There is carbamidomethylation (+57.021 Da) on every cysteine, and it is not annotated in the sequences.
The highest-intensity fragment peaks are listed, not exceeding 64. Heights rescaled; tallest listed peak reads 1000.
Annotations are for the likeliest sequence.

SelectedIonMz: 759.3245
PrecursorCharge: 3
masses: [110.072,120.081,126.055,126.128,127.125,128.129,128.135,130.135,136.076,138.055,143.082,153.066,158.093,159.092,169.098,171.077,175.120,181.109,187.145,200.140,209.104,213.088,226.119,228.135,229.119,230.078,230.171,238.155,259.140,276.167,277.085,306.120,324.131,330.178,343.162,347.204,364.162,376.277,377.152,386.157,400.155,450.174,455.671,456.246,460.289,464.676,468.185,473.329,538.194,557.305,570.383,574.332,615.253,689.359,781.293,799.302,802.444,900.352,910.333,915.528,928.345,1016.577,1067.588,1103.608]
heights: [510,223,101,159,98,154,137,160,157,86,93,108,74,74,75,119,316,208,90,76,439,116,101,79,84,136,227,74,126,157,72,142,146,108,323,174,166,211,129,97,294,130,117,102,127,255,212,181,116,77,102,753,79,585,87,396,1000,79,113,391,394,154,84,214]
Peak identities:
immonium H	110.07
immonium F	120.08
y1-NH3	158.09
y1	175.12
a2	181.11
internal NL-CO	200.14
b2	209.10
internal NL	228.14
internal LD	229.12
internal DN	230.08
y2-NH3	259.14
y2	276.17
internal EM[+15.9949]	277.09
b3-H2O	306.12
b3	324.13
y3-NH3	330.18
internal LDN	343.16
y3	347.20
b8-H3PO4^2+	400.16
b5-H2O	450.17
internal ILDN	456.25
y4	460.29
b9-H3PO4^2+	464.68
b5	468.19
b10-H3PO4^2+	538.19
y5-NH3	557.31
y5	574.33
b6	615.25
y6	689.36
b8-H3PO4	799.30
y7	802.44
y8	915.53
b9-H3PO4	928.35
y9	1016.58
y10	1103.61
What it could be:
1) HADGSFS[+79.9663]DEM[+15.9949]STILDNLATR (prob. 0.98)
Modifications: phosphorylation on S7 and oxidation on M10; Elemental formula: C90H143N26O39PS; Calculated monoisotopic mass: 2274.9464 Da; Matched intensity: 71%; Cleavages seen: 14 of 19; Protein match: Pro-glucagon (Gcg, P55095); Protein positions: 146-165; Protein's organism: Mus musculus; Stretches of unproven order: H1-A2, G4-S5, S7-M10

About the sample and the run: Species: Mus musculus. Conditions of this sample: strain: C57BL/6J; material: pancreatic islets.